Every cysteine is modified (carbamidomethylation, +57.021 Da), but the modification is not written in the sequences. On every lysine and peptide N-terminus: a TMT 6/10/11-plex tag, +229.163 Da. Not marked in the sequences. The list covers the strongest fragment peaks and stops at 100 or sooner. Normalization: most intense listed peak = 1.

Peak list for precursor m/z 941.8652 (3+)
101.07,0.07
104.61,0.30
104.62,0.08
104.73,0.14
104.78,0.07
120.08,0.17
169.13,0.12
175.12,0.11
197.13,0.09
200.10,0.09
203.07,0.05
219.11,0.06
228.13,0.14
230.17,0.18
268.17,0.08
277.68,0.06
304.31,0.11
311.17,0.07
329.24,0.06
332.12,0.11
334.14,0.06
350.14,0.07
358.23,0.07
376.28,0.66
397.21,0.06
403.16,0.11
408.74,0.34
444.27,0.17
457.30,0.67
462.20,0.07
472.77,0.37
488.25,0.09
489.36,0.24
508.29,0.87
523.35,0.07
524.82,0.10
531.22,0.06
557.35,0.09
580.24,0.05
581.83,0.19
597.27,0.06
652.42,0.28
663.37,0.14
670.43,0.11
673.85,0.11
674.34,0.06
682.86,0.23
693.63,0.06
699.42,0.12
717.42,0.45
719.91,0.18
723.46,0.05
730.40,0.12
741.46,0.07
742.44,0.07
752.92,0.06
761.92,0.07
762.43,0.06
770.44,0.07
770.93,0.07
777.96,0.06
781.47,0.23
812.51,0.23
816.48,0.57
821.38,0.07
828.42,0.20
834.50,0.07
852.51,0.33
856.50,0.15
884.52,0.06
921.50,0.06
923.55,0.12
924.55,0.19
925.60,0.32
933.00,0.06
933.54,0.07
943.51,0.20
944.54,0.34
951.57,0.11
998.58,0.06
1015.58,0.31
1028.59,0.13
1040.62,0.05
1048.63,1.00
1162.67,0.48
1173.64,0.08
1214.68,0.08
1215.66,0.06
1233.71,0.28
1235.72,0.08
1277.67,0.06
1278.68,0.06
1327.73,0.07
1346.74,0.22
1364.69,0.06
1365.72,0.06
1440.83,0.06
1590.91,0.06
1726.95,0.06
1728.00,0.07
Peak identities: y7 = 1048.63, b3 = 457.30, y1 = 376.28, b6 = 816.48, y8 = 1162.67, b5 = 717.42, b7 = 944.54, y5 = 852.51, b8 = 1015.58, y3 = 652.42, y9 = 1233.71, y2 = 489.36, y4 = 781.47, cleaved tag = 230.17, imm. F = 120.08, int. VQ = 228.13, int. VP-CO = 169.13, int. FDS-H2O = 332.12, y6 = 951.57, y7^2 = 524.82, int. VP = 197.13, int. PYVQ = 488.25, int. QA = 200.10, int. AVP = 268.17, int. QAFD = 462.20, y5-H2O = 834.50, int. NPV = 311.17, int. FDS = 350.14, imm. Q = 101.07, b2 = 358.23, b10 13C = 1278.68, int. PVAE = 397.21, int. AF = 219.11, int. AFD = 334.14, b10 = 1277.67, int. DS = 203.07
Proposed peptide: GAVPYVQAFDSLLANPVAEYLK, probability 99%
Chemical formula: C127[13C]8H209N27[15N]2O36
Mass error: +4.0 ppm
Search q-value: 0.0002
From protein: Adenylyl cyclase-associated protein 1 (Cap1, Q08163)
Residues: 38-59
Organism: Rattus norvegicus
Measured neutral mass: 2822.574 Da

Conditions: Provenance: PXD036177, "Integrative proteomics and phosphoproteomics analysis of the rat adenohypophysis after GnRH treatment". organism=Rattus norvegicus. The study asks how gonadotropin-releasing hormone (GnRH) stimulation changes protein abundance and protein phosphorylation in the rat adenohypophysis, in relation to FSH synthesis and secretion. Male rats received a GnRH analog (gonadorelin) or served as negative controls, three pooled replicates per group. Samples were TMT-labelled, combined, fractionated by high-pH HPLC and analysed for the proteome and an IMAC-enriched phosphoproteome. The sample: material: adenohypophysis; multiplexed conditions: negative control and GnRH (gonadorelin) treated. Proteolysis was carried out with trypsin. For these measurements the instrument was Q Exactive HF and fragmentation was done by HCD.